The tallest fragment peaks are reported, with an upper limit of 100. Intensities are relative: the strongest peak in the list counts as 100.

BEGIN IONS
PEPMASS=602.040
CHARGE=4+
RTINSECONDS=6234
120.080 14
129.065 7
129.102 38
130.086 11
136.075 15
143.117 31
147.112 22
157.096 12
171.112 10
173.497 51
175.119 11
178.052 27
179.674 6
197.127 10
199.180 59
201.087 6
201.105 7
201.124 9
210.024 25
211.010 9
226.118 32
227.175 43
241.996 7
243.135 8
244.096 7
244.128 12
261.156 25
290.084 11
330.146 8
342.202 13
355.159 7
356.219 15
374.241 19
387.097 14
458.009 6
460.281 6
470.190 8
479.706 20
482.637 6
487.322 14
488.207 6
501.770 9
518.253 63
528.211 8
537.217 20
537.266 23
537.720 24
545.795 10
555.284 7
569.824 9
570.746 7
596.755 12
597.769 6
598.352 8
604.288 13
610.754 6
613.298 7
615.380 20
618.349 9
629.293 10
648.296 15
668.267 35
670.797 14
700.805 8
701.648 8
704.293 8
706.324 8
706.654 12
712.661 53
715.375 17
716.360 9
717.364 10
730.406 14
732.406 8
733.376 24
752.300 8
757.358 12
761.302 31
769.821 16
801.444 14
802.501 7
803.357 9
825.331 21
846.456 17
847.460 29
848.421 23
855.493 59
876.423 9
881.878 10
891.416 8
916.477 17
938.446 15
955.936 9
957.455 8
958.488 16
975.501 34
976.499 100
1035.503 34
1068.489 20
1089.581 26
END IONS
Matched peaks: 147.112 (y1 +K), 261.156 (y2 +N), 374.241 (y3 +L), 487.322 (y4 +L), 615.380 (y5 +Q), 730.406 (y6 +N[Deamidated]), 801.444 (y7 +A), 916.477 (y8 +D), 891.416 (y15++), 955.936 (y16++ +E), 1068.489 (y18++ +PQ), 712.661 (y18+++), 157.096 (b2 +VG), 975.501 (b9), 130.086 (y1-NH3), 244.128 (y2-NH3), 598.352 (y5-NH3), 129.102 (a2), 355.159 (int(PQE)), 120.080 (imm F)
Call: VGIPQEHVDHDDFDAN[Deamidated]QLLNK
Match probability: 98%
Alternatives: none
Formula: C104H157N29O37
Matched intensity: 21%
Cleavages seen: 13 of 20
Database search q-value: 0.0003
Organism: Mus musculus
Order not shown by the fragments: V1-G2, P4-Q5, H7-D9, H10-F13

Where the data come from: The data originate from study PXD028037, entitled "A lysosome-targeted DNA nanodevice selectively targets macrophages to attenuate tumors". Sample from Mus musculus. For digestion, trypsin was used. The instrument in this experiment was Orbitrap Fusion Lumos; ions were fragmented by HCD.